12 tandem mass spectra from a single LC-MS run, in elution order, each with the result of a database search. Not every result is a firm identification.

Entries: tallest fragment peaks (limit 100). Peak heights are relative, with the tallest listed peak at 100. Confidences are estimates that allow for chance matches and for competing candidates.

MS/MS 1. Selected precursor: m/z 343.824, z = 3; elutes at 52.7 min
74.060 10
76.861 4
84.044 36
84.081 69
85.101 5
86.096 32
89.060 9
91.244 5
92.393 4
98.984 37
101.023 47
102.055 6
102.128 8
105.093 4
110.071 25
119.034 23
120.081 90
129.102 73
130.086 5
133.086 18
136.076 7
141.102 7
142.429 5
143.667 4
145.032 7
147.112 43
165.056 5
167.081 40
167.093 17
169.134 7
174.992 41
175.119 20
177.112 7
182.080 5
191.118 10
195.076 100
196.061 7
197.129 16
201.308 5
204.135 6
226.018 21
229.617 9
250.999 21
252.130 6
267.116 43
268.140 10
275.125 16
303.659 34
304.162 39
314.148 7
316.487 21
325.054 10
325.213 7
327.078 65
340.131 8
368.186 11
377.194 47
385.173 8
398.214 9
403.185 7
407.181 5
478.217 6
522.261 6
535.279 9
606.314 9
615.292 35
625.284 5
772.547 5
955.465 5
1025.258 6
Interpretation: EM[Oxidation]FAHH[Carbamidomethyl]GK (70%); alternatively EM[Oxidation]FAH[Carbamidomethyl]HGK (5%)
Measured neutral mass: 1028.450 Da
Assignments (best match):
147.112: y1 +K
74.060: y1^2
204.135: y2 +G
398.214: y3 +H[Carbamidomethyl]
535.279: y4 +H
268.140: y4^2
606.314: y5 +A
303.659: y5^2
377.194: y6^2 +F
129.102: y1-H2O
130.086: y1-NH3
102.055: a1
403.185: internal AHH[Carbamidomethyl]
84.044: imm. E-H2O
84.081: imm. K-NH3
110.071: imm. H
120.081: imm. F

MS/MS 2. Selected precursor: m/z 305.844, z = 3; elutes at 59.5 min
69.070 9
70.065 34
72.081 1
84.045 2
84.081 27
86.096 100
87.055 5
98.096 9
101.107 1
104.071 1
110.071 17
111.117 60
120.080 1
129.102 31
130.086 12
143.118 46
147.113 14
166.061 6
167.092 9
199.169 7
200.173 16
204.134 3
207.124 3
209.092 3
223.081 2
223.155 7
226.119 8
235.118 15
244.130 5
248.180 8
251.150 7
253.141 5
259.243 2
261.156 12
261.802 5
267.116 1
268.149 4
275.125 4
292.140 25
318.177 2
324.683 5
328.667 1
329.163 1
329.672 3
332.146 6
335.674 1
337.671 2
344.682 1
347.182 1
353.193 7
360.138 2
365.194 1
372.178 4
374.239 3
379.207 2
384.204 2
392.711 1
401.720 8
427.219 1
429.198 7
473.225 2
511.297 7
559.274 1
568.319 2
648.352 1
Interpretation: LPH[Carbamidomethyl]HINK (50%); alternatively LPHH[Carbamidomethyl]INK (20%)
Measured neutral mass: 914.510 Da
Assignments (best match):
147.113: y1 +K
261.156: y2 +N
374.239: y3 +I
511.297: y4 +H
353.193: y5^2 +H[Carbamidomethyl]
401.720: y6^2 +P
268.149: y6^3
129.102: y1-H2O
130.086: y1-NH3
244.130: y2-NH3
344.682: y5-NH3^2
365.194: internal HIN
429.198: internal PH[Carbamidomethyl]H
559.274: internal H[Carbamidomethyl]HIN
70.065: imm. P
84.081: imm. K-NH3
86.096: imm. L/I
87.055: imm. N
101.107: imm. K
110.071: imm. H

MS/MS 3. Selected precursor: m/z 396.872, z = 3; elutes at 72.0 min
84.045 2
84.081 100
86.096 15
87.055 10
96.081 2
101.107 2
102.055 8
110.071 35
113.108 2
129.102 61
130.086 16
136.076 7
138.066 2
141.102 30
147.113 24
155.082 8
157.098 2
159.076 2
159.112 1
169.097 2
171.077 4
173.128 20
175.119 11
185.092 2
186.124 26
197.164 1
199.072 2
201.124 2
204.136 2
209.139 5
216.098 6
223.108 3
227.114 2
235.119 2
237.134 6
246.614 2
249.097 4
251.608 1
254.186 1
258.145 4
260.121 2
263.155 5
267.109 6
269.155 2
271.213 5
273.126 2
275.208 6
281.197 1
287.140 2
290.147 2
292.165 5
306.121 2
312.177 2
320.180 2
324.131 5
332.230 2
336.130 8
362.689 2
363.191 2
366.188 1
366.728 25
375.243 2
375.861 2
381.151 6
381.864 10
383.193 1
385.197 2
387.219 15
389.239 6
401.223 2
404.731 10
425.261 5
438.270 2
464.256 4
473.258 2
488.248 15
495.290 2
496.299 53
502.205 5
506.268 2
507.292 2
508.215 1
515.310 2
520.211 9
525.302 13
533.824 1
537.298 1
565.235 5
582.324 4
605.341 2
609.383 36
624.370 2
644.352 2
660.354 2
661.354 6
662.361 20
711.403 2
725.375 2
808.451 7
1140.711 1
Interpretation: [Carbamidomethyl]-GEHPSVSYKK (40%); alternatively GE[Carbamidomethyl]HPSVSYKK (20%); alternatively GEH[Carbamidomethyl]PSVSYKK (10%)
Measured neutral mass: 1187.594 Da
Assignments (best match):
147.113: y1 +K
275.208: y2 +K
438.270: y3 +Y
525.302: y4 +S
263.155: y4^2
624.370: y5 +V
711.403: y6 +S
808.451: y7 +P
404.731: y7^2
473.258: y8^2 +H
381.151: b3 +[Carbamidomethyl]-GEH
565.235: b5 +PS
129.102: y1-H2O
130.086: y1-NH3
507.292: y4-H2O
464.256: y8-H2O^2
87.055: a1
216.098: a2
84.045: imm. E-H2O
84.081: imm. K-NH3
101.107: imm. K
102.055: imm. E
110.071: imm. H
136.076: imm. Y

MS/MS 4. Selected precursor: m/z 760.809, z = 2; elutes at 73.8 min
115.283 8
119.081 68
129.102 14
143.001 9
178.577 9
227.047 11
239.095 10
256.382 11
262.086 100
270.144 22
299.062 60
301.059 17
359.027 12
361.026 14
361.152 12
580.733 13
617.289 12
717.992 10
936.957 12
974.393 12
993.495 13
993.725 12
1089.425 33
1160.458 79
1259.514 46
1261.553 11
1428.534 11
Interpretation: TC[Carbamidomethyl]VADESH[Carbamidomethyl]AGC[Carbamidomethyl]EK (20%); alternatively TC[Carbamidomethyl]VADESHAGC[Carbamidomethyl]E[Carbamidomethyl]K (10%); alternatively TC[Carbamidomethyl]VADE[Carbamidomethyl]SHAGC[Carbamidomethyl]EK (5%)
Measured neutral mass: 1519.603 Da
Assignments (best match):
974.393: y8
1089.425: y9 +D
1160.458: y10 +A
580.733: y10^2
1259.514: y11 +V
262.086: b2 +TC[Carbamidomethyl]
361.152: b3 +V
129.102: y1-H2O

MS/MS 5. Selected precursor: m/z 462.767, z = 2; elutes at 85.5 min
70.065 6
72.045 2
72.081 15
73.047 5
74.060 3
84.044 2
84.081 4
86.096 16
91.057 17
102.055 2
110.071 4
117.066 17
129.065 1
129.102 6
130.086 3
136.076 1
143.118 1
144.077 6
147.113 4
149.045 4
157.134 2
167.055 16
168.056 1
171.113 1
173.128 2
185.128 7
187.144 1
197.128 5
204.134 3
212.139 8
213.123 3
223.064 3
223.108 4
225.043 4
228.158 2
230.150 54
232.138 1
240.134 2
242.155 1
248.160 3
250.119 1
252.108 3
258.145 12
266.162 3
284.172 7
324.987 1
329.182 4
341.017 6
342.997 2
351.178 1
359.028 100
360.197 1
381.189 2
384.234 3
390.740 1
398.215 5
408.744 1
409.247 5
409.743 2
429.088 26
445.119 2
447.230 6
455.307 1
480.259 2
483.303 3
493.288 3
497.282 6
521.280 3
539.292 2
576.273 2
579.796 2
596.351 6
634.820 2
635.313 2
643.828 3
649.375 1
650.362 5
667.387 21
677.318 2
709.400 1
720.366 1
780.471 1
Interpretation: [Carbamidomethyl]-SLAVVNHK (85%)
Taxon: Helicobacter pylori
Measured neutral mass: 923.519 Da
Assignments:
147.113: y1 +K
284.172: y2 +H
398.215: y3 +N
497.282: y4 +V
596.351: y5 +V
667.387: y6 +A
780.471: y7 +L
390.740: y7^2
258.145: b2 +[Carbamidomethyl]-SL
329.182: b3 +A
129.102: y1-H2O
130.086: y1-NH3
266.162: y2-H2O
381.189: y3-NH3
480.259: y4-NH3
650.362: y6-NH3
240.134: b2-H2O
117.066: a1
230.150: a2
351.178: internal VNH
72.081: imm. V
84.081: imm. K-NH3
86.096: imm. L/I
110.071: imm. H

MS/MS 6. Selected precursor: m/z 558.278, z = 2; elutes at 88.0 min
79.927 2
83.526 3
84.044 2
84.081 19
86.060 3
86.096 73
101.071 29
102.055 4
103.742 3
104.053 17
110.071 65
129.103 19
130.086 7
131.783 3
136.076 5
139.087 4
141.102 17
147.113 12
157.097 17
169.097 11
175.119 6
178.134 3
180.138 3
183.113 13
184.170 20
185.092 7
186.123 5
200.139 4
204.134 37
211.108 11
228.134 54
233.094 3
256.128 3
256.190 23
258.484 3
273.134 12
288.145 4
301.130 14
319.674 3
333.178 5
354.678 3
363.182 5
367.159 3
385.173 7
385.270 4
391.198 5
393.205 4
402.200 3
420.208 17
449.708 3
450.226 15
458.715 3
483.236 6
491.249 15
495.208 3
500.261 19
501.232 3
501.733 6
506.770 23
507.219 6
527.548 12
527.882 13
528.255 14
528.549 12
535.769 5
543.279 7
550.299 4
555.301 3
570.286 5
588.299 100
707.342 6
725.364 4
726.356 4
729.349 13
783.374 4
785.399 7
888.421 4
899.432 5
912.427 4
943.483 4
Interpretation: LNYHPASE[Carbamidomethyl]K (65%); alternatively LNYHPASEK[Carbamidomethyl] (10%)
Measured neutral mass: 1114.541 Da
Assignments (best match):
147.113: y1 +K
333.178: y2 +E[Carbamidomethyl]
420.208: y3 +S
491.249: y4 +A
588.299: y5 +P
725.364: y6 +H
363.182: y6^2
888.421: y7 +Y
501.733: y8^2 +N
228.134: b2 +LN
391.198: b3 +Y
528.255: b4 +H
783.374: b7 +PAS
129.103: y1-H2O
130.086: y1-NH3
402.200: y3-H2O
570.286: y5-H2O
707.342: y6-H2O
211.108: b2-NH3
200.139: a2
500.261: a4
141.102: internal PA-CO
169.097: internal PA
256.128: internal PAS
273.134: internal YH-CO
301.130: internal YH
84.081: imm. K-NH3
86.096: imm. L/I
110.071: imm. H
136.076: imm. Y

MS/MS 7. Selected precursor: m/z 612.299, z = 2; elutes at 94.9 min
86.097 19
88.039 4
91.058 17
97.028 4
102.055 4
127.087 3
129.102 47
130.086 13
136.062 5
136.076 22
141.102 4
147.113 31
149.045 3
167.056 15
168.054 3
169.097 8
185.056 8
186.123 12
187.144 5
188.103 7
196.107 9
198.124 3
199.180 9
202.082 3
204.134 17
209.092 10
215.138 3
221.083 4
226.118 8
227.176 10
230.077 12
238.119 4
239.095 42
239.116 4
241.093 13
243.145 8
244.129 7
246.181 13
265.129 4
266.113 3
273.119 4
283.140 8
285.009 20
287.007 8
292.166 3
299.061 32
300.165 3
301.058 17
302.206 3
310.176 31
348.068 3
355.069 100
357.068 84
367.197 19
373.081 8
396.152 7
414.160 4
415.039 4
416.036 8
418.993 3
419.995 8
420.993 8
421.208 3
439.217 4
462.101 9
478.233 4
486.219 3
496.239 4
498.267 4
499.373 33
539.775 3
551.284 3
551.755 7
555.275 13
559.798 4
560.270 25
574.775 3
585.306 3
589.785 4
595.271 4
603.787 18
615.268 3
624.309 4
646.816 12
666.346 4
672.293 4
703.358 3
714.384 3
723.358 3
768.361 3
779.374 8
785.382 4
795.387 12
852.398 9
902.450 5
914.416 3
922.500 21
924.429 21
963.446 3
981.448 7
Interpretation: NKE[Carbamidomethyl]ENLEYK (55%); alternatively NKEE[Carbamidomethyl]NLEYK (10%); alternatively NK[Carbamidomethyl]EENLEYK (10%)
Measured neutral mass: 1222.583 Da
Assignments (best match):
147.113: y1 +K
310.176: y2 +Y
439.217: y3 +E
666.346: y5 +NL
795.387: y6 +E
981.448: y7 +E[Carbamidomethyl]
555.275: y8^2 +K
243.145: b2 +NK
672.293: b5 +E[Carbamidomethyl]EN
785.382: b6 +L
914.416: b7 +E
129.102: y1-H2O
130.086: y1-NH3
292.166: y2-H2O
421.208: y3-H2O
963.446: y7-H2O
226.118: b2-NH3
603.787: parent-NH3^2
86.097: imm. L/I
102.055: imm. E
136.076: imm. Y

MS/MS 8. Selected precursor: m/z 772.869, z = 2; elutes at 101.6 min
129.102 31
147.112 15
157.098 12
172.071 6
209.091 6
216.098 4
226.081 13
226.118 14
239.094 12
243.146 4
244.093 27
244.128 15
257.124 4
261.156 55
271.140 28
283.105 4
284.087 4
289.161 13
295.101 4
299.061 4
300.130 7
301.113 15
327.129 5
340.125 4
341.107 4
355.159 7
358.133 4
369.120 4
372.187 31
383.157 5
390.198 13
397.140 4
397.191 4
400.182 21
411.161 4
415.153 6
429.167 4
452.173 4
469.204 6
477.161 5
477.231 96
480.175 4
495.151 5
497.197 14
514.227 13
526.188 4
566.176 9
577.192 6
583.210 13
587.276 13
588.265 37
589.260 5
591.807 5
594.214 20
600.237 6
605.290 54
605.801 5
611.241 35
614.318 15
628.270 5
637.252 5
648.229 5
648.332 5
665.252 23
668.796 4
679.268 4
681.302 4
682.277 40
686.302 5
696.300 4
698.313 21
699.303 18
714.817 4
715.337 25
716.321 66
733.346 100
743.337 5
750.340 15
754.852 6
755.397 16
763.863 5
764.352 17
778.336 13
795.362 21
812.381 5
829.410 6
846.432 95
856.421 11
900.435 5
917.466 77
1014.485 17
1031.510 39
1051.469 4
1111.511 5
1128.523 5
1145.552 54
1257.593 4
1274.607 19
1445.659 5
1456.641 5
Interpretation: VGNENNAIQQSENK (75%)
Measured neutral mass: 1543.723 Da
Assignments:
147.112: y1 +K
261.156: y2 +N
390.198: y3 +E
477.231: y4 +S
605.290: y5 +Q
733.346: y6 +Q
846.432: y7 +I
917.466: y8 +A
1031.510: y9 +N
1145.552: y10 +N
1274.607: y11 +E
1445.659: y13 +GN
157.098: b2 +VG
271.140: b3 +N
400.182: b4 +E
514.227: b5 +N
628.270: b6 +N
699.303: b7 +A
812.381: b8 +I
244.128: y2-NH3
372.187: y3-H2O
587.276: y5-H2O
588.265: y5-NH3
715.337: y6-H2O
716.321: y6-NH3
829.410: y7-NH3
900.435: y8-NH3
1014.485: y9-NH3
1128.523: y10-NH3
686.302: y12-NH3^2
714.817: y13-NH3^2
383.157: b4-NH3
497.197: b5-NH3
611.241: b6-NH3
681.302: b7-H2O
682.277: b7-NH3
795.362: b8-NH3
1051.469: b10-NH3
129.102: a2
243.146: a3
763.863: parent-H2O^2
764.352: parent-NH3^2
172.071: internal GN
216.098: internal QS
226.081: internal NE-H2O
244.093: internal NE
257.124: internal QQ
283.105: internal GNE-H2O
300.130: internal NNA
301.113: internal GNE
340.125: internal NEN-H2O
358.133: internal NEN

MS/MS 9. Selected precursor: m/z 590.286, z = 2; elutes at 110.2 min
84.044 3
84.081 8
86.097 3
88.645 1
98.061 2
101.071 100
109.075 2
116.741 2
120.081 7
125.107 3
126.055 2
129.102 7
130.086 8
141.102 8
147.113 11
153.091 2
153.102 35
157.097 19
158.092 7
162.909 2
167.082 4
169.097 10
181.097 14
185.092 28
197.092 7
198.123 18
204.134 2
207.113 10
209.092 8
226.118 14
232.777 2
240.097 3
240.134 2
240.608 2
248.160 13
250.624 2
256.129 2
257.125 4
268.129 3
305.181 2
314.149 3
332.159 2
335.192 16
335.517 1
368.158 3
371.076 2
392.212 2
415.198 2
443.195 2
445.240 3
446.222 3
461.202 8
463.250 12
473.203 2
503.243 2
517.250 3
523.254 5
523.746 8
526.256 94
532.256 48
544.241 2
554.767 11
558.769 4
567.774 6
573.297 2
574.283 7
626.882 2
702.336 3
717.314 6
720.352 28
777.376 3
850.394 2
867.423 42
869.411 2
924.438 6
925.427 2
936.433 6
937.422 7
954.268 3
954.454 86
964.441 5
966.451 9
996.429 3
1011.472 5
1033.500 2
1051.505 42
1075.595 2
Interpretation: [Carbamidomethyl]-APSFEQQSTK (40%)
Measured neutral mass: 1178.557 Da
Assignments:
147.113: y1 +K
248.160: y2 +T
335.192: y3 +S
463.250: y4 +Q
720.352: y6 +EQ
867.423: y7 +F
954.454: y8 +S
1051.505: y9 +P
526.256: y9^2
226.118: b2 +[Carbamidomethyl]-AP
717.314: b6
129.102: y1-H2O
130.086: y1-NH3
445.240: y4-H2O
446.222: y4-NH3
573.297: y5-H2O
574.283: y5-NH3
702.336: y6-H2O
850.394: y7-NH3
936.433: y8-H2O
937.422: y8-NH3
1033.500: y9-H2O
517.250: y9-H2O^2
101.071: a1
198.123: a2
157.097: internal PS-CO
167.082: internal PS-H2O
185.092: internal PS
257.125: internal QQ
314.149: internal PSF-H2O
332.159: internal PSF
461.202: internal PSFE
84.044: imm. E-H2O
84.081: imm. K-NH3
120.081: imm. F

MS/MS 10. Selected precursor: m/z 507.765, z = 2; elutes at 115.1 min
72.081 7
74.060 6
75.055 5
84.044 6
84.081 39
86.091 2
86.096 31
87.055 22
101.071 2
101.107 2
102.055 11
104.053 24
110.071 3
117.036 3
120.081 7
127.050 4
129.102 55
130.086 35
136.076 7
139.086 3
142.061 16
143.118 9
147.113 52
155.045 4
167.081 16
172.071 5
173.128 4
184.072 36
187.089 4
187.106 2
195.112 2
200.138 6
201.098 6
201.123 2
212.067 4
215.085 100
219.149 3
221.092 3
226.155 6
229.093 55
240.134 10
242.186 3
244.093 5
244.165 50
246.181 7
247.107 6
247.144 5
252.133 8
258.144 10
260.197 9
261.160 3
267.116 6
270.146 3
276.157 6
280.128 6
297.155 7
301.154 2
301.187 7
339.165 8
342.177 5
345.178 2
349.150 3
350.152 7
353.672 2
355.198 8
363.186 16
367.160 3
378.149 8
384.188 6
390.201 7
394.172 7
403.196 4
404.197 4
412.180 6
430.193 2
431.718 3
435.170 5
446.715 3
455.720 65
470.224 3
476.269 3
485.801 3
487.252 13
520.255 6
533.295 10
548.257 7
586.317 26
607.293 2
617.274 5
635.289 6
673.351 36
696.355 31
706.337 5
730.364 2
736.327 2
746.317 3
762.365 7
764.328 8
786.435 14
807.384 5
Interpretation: [Carbamidomethyl]-GNLSVNEPK (70%)
Measured neutral mass: 1013.515 Da
Assignments:
147.113: y1 +K
244.165: y2 +P
487.252: y4 +NE
586.317: y5 +V
673.351: y6 +S
786.435: y7 +L
229.093: b2 +[Carbamidomethyl]-GN
342.177: b3 +L
129.102: y1-H2O
130.086: y1-NH3
226.155: y2-H2O
355.198: y3-H2O
470.224: y4-NH3
212.067: b2-NH3
412.180: b4-NH3
87.055: a1
201.098: a2
430.193: internal SVNE
72.081: imm. V
84.044: imm. E-H2O
84.081: imm. K-NH3
86.096: imm. L/I
101.107: imm. K
102.055: imm. E

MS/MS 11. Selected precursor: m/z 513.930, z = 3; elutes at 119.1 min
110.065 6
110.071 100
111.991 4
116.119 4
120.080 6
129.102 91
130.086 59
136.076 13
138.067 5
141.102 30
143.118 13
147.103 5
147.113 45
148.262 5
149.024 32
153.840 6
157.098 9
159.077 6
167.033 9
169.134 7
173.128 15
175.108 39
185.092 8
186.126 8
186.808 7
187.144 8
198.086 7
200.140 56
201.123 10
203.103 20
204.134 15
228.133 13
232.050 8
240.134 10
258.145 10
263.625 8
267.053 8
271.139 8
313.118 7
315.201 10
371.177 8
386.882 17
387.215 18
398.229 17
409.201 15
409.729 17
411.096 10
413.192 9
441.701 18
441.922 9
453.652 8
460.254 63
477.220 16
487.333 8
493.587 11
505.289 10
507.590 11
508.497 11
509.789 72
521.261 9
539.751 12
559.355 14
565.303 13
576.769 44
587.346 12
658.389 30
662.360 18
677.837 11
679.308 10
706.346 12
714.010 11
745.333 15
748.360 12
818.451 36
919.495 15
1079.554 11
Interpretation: K[Carbamidomethyl]DDDTLHAAQLQK (35%); alternatively KD[Carbamidomethyl]DDTLHAAQLQK (10%); alternatively [Carbamidomethyl]-KDDDTLHAAQLQK (10%); alternatively KDD[Carbamidomethyl]DTLHAAQLQK (10%)
Measured neutral mass: 1538.768 Da
Assignments (best match):
147.113: y1 +K
587.346: y5
658.389: y6 +A
398.229: y7^2 +H
505.289: y9^2 +TL
677.837: y12^2 +DDD
745.333: b6
441.701: b7^2 +H
477.220: b8^2 +A
576.769: b10^2 +AQ
129.102: y1-H2O
130.086: y1-NH3
258.145: y2-NH3
271.139: internal AAQ
110.071: imm. H

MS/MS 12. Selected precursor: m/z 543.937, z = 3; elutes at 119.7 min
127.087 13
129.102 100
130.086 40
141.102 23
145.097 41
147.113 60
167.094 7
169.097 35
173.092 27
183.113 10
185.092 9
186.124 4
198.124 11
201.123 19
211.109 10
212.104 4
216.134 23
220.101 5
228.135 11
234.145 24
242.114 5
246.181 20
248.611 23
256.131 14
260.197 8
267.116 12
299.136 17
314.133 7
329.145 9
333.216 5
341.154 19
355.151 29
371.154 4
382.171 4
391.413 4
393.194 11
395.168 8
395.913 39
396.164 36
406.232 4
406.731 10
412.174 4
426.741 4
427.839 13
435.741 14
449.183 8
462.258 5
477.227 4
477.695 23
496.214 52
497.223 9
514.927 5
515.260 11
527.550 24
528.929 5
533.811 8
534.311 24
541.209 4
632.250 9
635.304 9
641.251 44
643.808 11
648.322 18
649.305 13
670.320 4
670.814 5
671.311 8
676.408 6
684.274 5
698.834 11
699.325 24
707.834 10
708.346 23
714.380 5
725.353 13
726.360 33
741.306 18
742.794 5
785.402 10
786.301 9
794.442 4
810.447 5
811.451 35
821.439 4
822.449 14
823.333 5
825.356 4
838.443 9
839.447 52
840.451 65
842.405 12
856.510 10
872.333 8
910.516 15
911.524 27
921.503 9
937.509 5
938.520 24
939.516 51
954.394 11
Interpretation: SKQE[Carbamidomethyl]ALMHADEVSK (45%); alternatively SKQEALMH[Carbamidomethyl]ADEVSK (25%)
Measured neutral mass: 1628.789 Da
Assignments (best match):
147.113: y1 +K
234.145: y2 +S
333.216: y3 +V
462.258: y4 +E
648.322: y6 +AD
393.194: y7^2 +H
515.260: y9^2 +LM
643.808: y11^2 +E[Carbamidomethyl]A
707.834: y12^2 +Q
514.927: y13^3 +K
216.134: b2 +SK
714.380: b6
649.305: b11^2
698.834: b12^2 +V
129.102: y1-H2O
130.086: y1-NH3
635.304: y11-NH3^2
699.325: y12-NH3^2
198.124: b2-H2O

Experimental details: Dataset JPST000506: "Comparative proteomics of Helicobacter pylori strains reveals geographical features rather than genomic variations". Sample details: organism: Helicobacter pylori. The proteins had been digested by trypsin.